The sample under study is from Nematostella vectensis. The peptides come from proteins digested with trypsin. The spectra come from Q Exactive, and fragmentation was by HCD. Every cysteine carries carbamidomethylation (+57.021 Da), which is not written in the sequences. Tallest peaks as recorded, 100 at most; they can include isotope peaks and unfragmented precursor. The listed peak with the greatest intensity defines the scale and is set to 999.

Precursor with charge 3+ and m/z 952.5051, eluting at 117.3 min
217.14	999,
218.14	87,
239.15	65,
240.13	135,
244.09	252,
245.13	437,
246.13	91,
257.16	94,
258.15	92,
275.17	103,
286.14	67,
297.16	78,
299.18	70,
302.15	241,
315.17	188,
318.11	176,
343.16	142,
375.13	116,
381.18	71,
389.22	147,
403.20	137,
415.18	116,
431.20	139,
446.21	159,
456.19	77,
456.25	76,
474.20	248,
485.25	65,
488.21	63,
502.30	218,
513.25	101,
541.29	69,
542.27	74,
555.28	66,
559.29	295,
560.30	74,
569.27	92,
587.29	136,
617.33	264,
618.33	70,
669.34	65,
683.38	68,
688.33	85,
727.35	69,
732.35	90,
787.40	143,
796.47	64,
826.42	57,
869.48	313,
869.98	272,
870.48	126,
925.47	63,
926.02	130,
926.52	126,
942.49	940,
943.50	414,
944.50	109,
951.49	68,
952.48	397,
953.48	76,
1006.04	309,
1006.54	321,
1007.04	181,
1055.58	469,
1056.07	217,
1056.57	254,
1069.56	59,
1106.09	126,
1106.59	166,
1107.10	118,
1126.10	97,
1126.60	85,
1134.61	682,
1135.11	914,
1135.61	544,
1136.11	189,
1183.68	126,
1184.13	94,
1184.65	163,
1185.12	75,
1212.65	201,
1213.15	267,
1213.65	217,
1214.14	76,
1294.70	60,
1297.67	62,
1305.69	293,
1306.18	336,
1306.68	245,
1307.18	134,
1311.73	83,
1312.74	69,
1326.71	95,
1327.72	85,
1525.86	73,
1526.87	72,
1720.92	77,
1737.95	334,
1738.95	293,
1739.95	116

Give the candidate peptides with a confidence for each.
IM(+15.99)GNGVGTVCLPDTIQKLPLDDLNQK
Conf.: 0.99
Could also be: none

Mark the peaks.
{"275.17": "y2", "389.22": "y3", "502.30": "y4", "617.33": "y5", "732.35": "y6", "942.49": "y8", "1055.58": "y9", "1183.68": "y10", "1311.73": "y11", "1525.86": "y13", "1737.95": "y15", "869.48": "y15++", "926.02": "y16++", "1106.09": "y19++", "1134.61": "y20++", "1184.13": "y21++", "1212.65": "y22++", "1006.04": "b19++", "257.16": "y2-H2O", "258.15": "y2-NH3", "925.47": "y8-NH3", "1294.70": "y11-NH3", "1720.92": "y15-NH3", "1126.10": "y20-NH3++", "315.17": "GVGT internal", "343.16": "DLN internal", "555.28": "PDTIQ internal", "618.33": "y5 iso1", "869.98": "y15++ iso1", "870.48": "y15++ iso2", "926.52": "y16++ iso1", "943.50": "y8 iso1", "944.50": "y8 iso2", "1006.54": "b19++ iso1", "1007.04": "b19++ iso2", "1056.57": "y9 iso1", "1106.59": "y19++ iso1", "1107.10": "y19++ iso2", "1126.60": "y20-NH3++ iso1", "1135.11": "y20++ iso1", "1135.61": "y20++ iso2", "1136.11": "y20++ iso3", "1213.15": "y22++ iso1", "1213.65": "y22++ iso2", "1312.74": "y11 iso1", "1526.87": "y13 iso1", "1738.95": "y15 iso1", "1739.95": "y15 iso2"}

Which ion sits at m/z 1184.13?
The signal at m/z 1184.13 is annotated y21++: the last 21 residues (VGTVCLPDTIQKLPLDDLNQK), charge 2+.

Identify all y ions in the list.
y2, y3, y4, y5, y6, y8, y9, y10, y11, y13, y15, y16, y19, y20, y21 and y22.

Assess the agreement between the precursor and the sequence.
We calculate m/z 952.4929, so the error is +12.8 ppm.